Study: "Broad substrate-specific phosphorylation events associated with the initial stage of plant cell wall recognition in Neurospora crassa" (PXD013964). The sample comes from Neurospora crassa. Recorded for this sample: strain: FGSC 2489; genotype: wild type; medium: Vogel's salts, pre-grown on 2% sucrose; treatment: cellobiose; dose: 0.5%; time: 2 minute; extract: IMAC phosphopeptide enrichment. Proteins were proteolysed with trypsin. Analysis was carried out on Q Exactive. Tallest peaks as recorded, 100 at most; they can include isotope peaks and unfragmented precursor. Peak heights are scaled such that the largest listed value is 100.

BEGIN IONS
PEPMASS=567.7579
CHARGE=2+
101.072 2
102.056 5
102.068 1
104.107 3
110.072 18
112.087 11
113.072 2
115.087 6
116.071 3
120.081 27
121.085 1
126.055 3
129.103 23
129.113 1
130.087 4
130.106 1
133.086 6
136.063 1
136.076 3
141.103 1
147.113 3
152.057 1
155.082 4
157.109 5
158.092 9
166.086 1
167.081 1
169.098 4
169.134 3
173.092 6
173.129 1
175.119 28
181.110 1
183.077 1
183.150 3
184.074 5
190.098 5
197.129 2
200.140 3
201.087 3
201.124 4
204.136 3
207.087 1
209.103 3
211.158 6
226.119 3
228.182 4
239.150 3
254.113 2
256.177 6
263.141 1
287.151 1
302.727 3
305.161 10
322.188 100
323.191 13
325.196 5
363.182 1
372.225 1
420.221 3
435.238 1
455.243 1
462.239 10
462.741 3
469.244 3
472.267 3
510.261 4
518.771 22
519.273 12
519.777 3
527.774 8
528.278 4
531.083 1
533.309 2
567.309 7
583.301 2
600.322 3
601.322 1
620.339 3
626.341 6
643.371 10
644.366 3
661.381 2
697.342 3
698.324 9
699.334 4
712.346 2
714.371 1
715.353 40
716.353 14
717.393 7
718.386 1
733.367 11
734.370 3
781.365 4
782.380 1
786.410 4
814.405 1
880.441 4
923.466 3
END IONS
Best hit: RVS(+79.97)FQDFR
Probability correct: 99%
Modifications: phosphorylation on S3
Molecular formula: C47H72N15O16P
Precursor mass error: -0.6 ppm
Explained intensity: 54%
Species: Neurospora crassa
Precursor neutral mass: 1133.501 Da
Fragment annotation:
101.072: imm Q
112.087: imm R-NH3
120.081: imm F
121.085: imm F isotope
129.113: a1+
157.109: y1-H2O+
158.092: y1-NH3+
175.119: y1+
228.182: a2+
239.150: b2-NH3+
256.177: b2+
305.161: y2-NH3+
322.188: y2+
323.191: y2+ isotope
325.196: b3-H3PO4+
472.267: b4-H3PO4+
518.771: precursor-H3PO4++
519.273: precursor-H3PO4++ isotope
519.777: precursor-H3PO4++ 2nd isotope
600.322: b5-H3PO4+
601.322: b5-H3PO4+ isotope
712.346: y5+
715.353: b6-H3PO4+
716.353: b6-H3PO4+ isotope
781.365: y6-H3PO4+
880.441: y7-H3PO4+